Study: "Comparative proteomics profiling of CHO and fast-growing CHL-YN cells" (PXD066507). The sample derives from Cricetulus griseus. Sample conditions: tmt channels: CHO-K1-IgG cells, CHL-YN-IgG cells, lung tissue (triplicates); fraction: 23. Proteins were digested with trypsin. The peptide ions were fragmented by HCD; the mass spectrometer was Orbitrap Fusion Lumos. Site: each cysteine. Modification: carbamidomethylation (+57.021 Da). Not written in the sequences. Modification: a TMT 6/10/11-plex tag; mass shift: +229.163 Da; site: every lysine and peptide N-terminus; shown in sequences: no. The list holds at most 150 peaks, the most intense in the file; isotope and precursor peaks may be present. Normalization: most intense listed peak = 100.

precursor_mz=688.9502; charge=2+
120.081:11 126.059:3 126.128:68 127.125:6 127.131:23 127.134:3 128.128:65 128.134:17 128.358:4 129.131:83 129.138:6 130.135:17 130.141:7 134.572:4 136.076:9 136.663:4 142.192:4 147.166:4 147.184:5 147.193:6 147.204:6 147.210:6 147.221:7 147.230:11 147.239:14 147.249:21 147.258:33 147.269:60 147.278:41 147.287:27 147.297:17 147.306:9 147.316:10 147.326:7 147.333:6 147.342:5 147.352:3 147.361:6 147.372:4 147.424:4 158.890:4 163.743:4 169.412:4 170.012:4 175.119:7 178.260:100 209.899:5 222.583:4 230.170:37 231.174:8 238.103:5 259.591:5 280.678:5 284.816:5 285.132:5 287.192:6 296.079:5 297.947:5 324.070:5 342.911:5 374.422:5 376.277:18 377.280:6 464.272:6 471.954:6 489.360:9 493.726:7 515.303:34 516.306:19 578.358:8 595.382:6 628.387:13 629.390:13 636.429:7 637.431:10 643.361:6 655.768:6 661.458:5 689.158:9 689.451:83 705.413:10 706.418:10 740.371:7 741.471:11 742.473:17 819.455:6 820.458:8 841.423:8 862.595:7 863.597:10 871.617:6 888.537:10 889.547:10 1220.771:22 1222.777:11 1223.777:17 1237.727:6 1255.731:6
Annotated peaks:
ion	m/z
y1	376.277
y2	489.360
y3	636.429
y5	862.595
b1	287.192
b3	515.303
b4	628.387
b5	741.471
b6	888.537
immonium F	120.081
intact tag	230.170
tag reporter	126.128
tag reporter	127.125
tag reporter	127.131
tag reporter	127.134
tag reporter	128.128
tag reporter	128.134
tag reporter	129.131
tag reporter	129.138
tag reporter	130.135
tag reporter	130.141
intact tag 13C	231.174
y1 13C	377.280
b3 13C	516.306
b6 13C	889.547
ID: GLDLLFLK
How sure: 0.90
Modifications: only the fixed ones
Molecular formula: C61[13C]8H115N11[15N]2O15
Calculated mass: 1375.8845 Da
Precursor error: +1.0 ppm
Share of listed intensity explained: 37%
Bonds covered: 6 of 7
Observed mass: 1375.886 Da
Residues whose order the peaks leave open: L2-D3